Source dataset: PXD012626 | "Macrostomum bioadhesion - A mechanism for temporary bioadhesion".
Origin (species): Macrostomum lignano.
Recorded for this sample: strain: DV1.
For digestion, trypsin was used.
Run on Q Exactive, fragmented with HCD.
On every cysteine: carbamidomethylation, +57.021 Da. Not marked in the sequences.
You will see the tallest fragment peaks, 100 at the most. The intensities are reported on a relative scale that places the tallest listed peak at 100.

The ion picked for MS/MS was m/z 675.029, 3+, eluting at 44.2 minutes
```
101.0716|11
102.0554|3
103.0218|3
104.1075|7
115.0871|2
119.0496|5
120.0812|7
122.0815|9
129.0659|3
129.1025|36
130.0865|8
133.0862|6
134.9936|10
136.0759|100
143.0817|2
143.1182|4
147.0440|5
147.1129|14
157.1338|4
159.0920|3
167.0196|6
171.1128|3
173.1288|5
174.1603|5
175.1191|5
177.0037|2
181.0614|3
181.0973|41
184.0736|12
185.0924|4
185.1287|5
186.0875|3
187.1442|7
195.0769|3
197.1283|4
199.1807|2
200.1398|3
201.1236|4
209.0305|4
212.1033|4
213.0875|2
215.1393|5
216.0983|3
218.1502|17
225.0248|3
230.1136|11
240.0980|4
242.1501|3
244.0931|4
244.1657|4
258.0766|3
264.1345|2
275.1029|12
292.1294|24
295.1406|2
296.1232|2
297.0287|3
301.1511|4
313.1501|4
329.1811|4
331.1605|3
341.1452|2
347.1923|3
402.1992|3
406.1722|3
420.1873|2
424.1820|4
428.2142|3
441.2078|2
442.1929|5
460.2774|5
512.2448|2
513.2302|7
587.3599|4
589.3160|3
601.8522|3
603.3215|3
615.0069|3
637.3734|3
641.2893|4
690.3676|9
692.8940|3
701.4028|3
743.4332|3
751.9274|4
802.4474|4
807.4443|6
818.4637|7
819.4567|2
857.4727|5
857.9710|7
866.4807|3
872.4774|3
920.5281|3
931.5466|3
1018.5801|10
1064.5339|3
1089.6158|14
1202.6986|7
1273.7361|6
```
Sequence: YQQTTQALASLKTELEAK [almost certain, 99%]
Molecular formula: C88H147N23O31; Theoretical neutral mass: 2022.0633 Da; Share of listed intensity explained: 58%; Order not fixed by the main ion series: Y1-Q2
Fragment ions: 101.07 immonium Q, 102.06 immonium E, 129.10 y1-H2O, 130.09 y1-NH3, 136.08 immonium Y, 147.11 y1, 157.13 int. AL-CO, 185.13 int. AL, 200.14 y2-H2O, 201.12 y2-NH3, 212.10 int. QT-H2O, 218.15 y2, 230.11 int. QT, 264.13 a2, 275.10 b2-NH3, 292.13 b2, 301.15 int. TQA, 313.15 int. QTT-H2O, 329.18 y3-H2O, 331.16 int. QTT, 347.19 y3, 402.20 int. TTQA, 420.19 b3, 460.28 y4, 589.32 y5, 601.85 y11²⁺, 637.37 y12²⁺, 690.37 y6, 692.89 y13-NH3²⁺, 701.40 y13²⁺, 751.93 y14²⁺, 802.45 y15²⁺, 818.46 y7, 857.47 y16-H2O²⁺, 857.97 y16-NH3²⁺, 866.48 y16²⁺, 931.55 y8, 1018.58 y9, 1089.62 y10, 1202.70 y11, 1273.74 y12